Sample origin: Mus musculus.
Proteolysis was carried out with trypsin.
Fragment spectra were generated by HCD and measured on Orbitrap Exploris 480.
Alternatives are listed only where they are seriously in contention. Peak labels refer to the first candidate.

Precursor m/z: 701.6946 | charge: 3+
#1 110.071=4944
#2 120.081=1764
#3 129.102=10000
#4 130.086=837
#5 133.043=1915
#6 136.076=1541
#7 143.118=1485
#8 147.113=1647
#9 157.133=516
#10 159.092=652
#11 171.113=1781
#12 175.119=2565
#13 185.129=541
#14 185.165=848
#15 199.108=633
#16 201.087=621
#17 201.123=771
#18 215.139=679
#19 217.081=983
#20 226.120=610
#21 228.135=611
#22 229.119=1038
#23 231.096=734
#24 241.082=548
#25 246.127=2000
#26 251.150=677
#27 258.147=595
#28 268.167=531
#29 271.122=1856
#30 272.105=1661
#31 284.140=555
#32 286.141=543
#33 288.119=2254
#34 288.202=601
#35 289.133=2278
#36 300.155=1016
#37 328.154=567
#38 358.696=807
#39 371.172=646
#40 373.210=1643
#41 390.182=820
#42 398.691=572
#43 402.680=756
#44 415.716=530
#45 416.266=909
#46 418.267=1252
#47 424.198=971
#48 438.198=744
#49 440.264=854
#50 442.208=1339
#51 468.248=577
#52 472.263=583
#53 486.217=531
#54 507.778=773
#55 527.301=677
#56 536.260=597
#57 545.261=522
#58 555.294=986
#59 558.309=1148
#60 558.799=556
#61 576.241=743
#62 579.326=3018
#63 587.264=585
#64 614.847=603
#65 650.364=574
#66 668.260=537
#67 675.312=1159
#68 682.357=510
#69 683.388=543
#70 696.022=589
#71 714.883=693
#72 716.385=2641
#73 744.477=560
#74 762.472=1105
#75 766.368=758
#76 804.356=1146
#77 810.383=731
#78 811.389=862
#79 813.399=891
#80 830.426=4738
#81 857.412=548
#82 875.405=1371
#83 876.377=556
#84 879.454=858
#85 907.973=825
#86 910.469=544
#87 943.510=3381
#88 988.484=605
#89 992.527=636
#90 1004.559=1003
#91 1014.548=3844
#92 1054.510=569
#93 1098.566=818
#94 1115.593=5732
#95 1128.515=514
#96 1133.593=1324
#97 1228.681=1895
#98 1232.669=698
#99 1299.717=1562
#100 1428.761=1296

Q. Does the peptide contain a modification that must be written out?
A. Yes. Reportable: carbamidomethylation on C1.

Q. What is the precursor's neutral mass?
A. It comes to 2102.062 Da, via (m/z − 1.00728) × 3.

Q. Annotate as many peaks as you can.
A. 110.071 imm H, 133.043 a1, 136.076 imm Y, 143.118 int(AV-CO), 157.133 int(AL-CO), 171.113 int(AV), 175.119 y1, 185.129 int(AL), 201.087 int(EA), 201.123 int(VE-CO), 215.139 int(LT), 217.081 int(TD), 228.135 int(LN), 229.119 int(VE), 271.122 b2-H2O, 272.105 b2-NH3, 286.141 int(DAV), 288.119 int(TDA), 288.202 y2, 289.133 b2, 300.155 int(AVE), 358.696 y5++, 390.182 b3, 402.680 b7++, 415.716 y6++, 416.266 y3, 438.198 b8++, 472.263 y7++, 507.778 y8++, 536.260 b10-H2O++, 545.261 b10++, 558.309 y9++, 576.241 b5, 579.326 y4, 614.847 y10++, 650.364 y11++, 675.312 b6, 696.022 p-NH3+++, 714.883 y12++, 716.385 y5, 804.356 b7, 813.399 y6-NH3, 830.426 y6, 875.405 b8, 907.973 y16++, 943.510 y7, 988.484 b9, 1014.548 y8, 1098.566 y9-NH3, 1115.593 y9, 1228.681 y10, 1299.717 y11, 1428.761 y12

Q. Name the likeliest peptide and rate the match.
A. {"C(+57.02)KTDAVEALTALNHYQIR": "firm"}

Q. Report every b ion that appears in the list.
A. b2, b3, b5, b6, b7, b8, b9 and b10.

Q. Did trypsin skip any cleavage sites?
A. 1 found, after K2.

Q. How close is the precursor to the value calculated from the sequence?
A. The calculated value is m/z 701.6932, and the resulting error is +1.9 ppm.

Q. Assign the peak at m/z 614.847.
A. m/z 614.847 is assigned as y10++, that is, the last 10 residues (LTALNHYQIR), charge 2+.